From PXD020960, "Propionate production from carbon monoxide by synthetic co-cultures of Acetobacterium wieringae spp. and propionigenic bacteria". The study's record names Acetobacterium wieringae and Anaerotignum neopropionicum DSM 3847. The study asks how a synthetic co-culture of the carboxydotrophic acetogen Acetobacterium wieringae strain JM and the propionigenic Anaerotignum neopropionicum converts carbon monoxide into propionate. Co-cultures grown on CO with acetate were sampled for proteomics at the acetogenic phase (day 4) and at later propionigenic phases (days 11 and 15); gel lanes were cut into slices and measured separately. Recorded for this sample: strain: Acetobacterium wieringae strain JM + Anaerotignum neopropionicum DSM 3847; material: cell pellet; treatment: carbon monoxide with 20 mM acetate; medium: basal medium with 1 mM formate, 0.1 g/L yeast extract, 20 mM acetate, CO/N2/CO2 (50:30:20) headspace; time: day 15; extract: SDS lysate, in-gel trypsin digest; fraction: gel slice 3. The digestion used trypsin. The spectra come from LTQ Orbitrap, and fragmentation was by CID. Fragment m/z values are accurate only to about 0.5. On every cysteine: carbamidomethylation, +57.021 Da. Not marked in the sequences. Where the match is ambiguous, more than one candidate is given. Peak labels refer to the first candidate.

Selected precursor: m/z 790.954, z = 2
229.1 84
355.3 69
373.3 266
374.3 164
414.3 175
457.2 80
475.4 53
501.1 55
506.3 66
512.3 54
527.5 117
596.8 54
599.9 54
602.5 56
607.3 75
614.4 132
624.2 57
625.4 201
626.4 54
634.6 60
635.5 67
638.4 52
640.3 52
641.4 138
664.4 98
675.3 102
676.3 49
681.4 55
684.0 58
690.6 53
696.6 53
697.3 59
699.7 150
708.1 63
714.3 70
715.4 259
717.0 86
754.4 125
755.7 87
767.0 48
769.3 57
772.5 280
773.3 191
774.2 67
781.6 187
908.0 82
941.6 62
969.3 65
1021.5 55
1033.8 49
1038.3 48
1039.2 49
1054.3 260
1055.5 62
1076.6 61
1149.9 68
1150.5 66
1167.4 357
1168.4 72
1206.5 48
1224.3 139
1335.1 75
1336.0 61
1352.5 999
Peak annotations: 229.1: y2, 941.6: y9, 640.3: b6, 754.4: b7, 1054.3: b10, 1167.4: b11, 1352.5: b13, 625.4: y12-H2O++, 1206.5: b12-H2O, 414.3: y4 or y8++, 781.6: parent-H2O++, 1168.4: b11 iso1
Interpretation: DVVVINNSNVLGKPL, 99%
PTMs: none
Formula: C70H121N19O22
Share of listed intensity explained: 37%
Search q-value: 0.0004
From protein: Bifunctional protein FolD (folD, A0A1F2PEK7)
Position in protein: 161-175
Cleavage: one end was not made by the enzyme
Order taken from the database: D1-N6, S8-V10, G12-K13, P14-L15